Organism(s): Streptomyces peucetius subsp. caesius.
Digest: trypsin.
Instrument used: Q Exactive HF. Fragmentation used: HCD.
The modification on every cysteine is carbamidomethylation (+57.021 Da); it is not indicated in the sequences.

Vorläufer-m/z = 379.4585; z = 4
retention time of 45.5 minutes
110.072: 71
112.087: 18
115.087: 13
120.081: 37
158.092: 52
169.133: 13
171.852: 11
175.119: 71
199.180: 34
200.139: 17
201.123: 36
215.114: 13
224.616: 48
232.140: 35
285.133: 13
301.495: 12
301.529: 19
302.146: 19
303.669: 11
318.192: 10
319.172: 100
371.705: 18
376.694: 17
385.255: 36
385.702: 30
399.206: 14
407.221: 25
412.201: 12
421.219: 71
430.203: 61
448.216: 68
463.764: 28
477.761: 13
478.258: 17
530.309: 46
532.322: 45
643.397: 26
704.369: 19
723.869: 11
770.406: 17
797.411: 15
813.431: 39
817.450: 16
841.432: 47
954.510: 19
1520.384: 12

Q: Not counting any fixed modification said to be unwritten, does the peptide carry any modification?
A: No, there is none to report.

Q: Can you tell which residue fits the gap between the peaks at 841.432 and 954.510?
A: Difference 113.078, in line with leucine or isoleucine (L/I) (residue mass 113.084).

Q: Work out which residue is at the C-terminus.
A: Residue: arginine (R).

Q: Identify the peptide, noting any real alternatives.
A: HFDRLTALLESGR (prob. 99%)

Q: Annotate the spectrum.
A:
ion	m/z
y1 +R	175.119
y2 +G	232.140
y3 +S	319.172
y4 +E	448.216
b2 +HF	285.133
b6^2	385.702
b7 +A	841.432
b7^2	421.219
b8 +L	954.510
b8^2	477.761
y1-17	158.092
y2-17	215.114
y3-17	302.146
y4-18	430.203
b6-18^2	376.694
a7	813.431
imm(H)	110.072
imm(R-17)	112.087
imm(F)	120.081

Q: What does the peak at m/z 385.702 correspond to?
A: m/z 385.702, ion b6^2, the first 6 residues (HFDRLT), charge 2+.